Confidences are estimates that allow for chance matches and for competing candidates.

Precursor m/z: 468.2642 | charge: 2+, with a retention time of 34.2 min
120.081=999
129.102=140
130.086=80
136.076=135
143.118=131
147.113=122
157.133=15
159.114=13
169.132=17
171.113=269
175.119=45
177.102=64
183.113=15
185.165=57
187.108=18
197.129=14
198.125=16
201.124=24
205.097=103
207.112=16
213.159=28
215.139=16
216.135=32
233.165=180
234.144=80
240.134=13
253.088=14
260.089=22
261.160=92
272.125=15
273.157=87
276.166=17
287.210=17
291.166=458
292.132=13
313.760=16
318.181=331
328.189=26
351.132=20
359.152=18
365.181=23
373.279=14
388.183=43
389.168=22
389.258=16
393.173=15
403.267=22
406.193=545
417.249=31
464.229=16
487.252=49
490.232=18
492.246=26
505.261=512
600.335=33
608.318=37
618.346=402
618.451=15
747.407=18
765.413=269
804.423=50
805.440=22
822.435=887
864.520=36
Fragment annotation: y1+ (147.11), y2+ (234.14), y3+ (291.17), y4+ (406.19), y5+ (505.26), y6+ (618.35), y7+ (765.41), y8+ (822.44), b2+ (171.11), b3+ (318.18), y1-H2O+ (129.10), y1-NH3+ (130.09), y2-H2O+ (216.14), y3-H2O+ (273.16), y4-H2O+ (388.18), y4-NH3+ (389.17), y5-H2O+ (487.25), y6-H2O+ (600.34), y7-H2O+ (747.41), y8-H2O+ (804.42), a2+ (143.12), int GF-CO (177.10), int LV-CO (185.17), int GF (205.10), int LV (213.16), int FL-CO (233.17), int DGS (260.09), int FL (261.16), int VDG (272.13), int LVD (328.19), int GFLV (417.25), F immonium (120.08)
Top hit: IGFLVDGSK
P(correct): 0.99
Also possible: none
Calculated monoisotopic mass: 934.5124 Da; Mass error: +1.6 ppm; Explained intensity: 89%; Bond coverage: 8 of 8; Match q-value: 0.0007; Species: Olea europaea

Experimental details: Origin (species): Olea europaea subsp. europaea. The sample: strain: cultivar Galega vulgar, embryogenic line; material: conditioned culture medium (secretome). Proteins were subjected to digestion with trypsin. Measurements were performed with Orbitrap Exploris 240 as the instrument.